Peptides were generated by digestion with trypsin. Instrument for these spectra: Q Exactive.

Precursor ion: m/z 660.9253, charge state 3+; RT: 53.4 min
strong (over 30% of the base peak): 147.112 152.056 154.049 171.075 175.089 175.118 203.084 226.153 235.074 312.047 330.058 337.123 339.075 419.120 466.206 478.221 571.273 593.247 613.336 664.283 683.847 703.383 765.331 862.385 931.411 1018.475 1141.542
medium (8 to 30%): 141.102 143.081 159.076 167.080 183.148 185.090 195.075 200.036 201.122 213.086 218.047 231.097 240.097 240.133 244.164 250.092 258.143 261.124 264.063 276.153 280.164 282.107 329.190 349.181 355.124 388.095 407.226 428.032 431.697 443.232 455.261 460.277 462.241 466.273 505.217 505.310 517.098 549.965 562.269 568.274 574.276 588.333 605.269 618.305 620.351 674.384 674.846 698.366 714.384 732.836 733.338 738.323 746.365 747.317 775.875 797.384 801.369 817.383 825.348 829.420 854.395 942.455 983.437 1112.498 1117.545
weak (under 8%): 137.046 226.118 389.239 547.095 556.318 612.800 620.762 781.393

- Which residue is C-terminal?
  That is arginine (R).

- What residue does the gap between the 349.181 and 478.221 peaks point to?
  Difference 129.040, in line with glutamate (E) (residue mass 129.043).

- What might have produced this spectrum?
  {"SM(ox)S(ph)DPKPLS(ph)PTADESSR": "highly likely"}

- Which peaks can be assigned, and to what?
  171.075 (b2-CH4SO), 175.118 (y1), 235.074 (b2), 349.181 (y3), 419.120 (b4-H3PO4), 431.697 (y8++), 466.206 (y9-H3PO4++), 478.221 (y4), 517.098 (b4), 571.273 (y11-H3PO4++), 593.247 (y5), 664.283 (y6), 683.847 (y13-H3PO4++), 732.836 (y13++), 733.338 (y13++ 13C), 747.317 (y7-H2O), 765.331 (y7), 854.395 (b8-H3PO4), 862.385 (y8), 931.411 (y9-H3PO4), 1141.542 (y11-H3PO4)

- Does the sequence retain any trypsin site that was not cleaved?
  Count: 0.

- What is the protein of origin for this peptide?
  Protein piccolo (Pclo, Q9JKS6, Rattus norvegicus), residues 3624 to 3640 (shared; other genes: 2).

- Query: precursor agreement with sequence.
  The m/z calculates to 660.9268, so the error is -2.2 ppm.

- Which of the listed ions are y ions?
  y1, y3, y4, y5, y6, y7, y8 and y13.